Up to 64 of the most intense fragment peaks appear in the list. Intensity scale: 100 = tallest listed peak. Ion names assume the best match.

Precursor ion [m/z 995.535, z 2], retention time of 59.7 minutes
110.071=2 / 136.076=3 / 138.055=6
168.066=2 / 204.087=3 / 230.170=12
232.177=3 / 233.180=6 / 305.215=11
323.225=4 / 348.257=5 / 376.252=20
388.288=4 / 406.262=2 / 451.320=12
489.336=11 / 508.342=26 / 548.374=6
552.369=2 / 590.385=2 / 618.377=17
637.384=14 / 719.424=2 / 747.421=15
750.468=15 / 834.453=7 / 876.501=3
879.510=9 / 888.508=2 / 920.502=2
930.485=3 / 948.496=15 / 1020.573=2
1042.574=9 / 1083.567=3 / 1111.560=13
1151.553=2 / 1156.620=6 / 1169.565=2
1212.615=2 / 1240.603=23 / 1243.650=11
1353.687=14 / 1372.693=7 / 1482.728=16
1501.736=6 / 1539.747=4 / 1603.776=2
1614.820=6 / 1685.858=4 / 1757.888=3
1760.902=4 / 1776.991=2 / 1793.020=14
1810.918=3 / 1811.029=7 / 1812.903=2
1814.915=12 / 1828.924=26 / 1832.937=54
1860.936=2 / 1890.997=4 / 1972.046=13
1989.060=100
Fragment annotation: 451.320 (y1) | 508.342 (y2) | 637.384 (y3) | 750.468 (y4) | 879.510 (y5) | 1042.574 (y6) | 1156.620 (y7) | 1243.650 (y8) | 1372.693 (y9) | 1501.736 (y10) | 1614.820 (y11) | 376.252 (b1) | 489.336 (b2) | 618.377 (b3) | 747.421 (b4) | 834.453 (b5) | 948.496 (b6) | 1111.560 (b7) | 1240.603 (b8) | 1353.687 (b9) | 1482.728 (b10) | 1539.747 (b11) | 930.485 (b6-H2O) | 348.257 (a1) | 590.385 (a3) | 719.424 (a4) | 920.502 (a6) | 1083.567 (a7) | 1212.615 (a8) | 136.076 (Y immonium) | 305.215 (whole tag)
Top hit: [+304.2071]-ALEESNYELEGK[+304.2071] (99%)
Modified residues: a TMTpro tag on the N-terminus and a TMTpro tag on K12; Calculated monoisotopic mass: 1989.0552 Da; Bond coverage: 11 of 11; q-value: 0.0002; Species: Homo sapiens

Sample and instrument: Species: Rattus norvegicus. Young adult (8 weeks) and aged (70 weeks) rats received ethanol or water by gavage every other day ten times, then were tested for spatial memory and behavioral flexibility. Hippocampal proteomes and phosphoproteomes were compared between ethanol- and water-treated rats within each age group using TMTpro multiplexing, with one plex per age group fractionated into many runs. Sample conditions: material: hippocampus; time: aged (70 weeks old at start); tmt mix: ethanol gavage and water gavage rats; fraction: 14. Enzyme: trypsin. Measured on Q Exactive HF.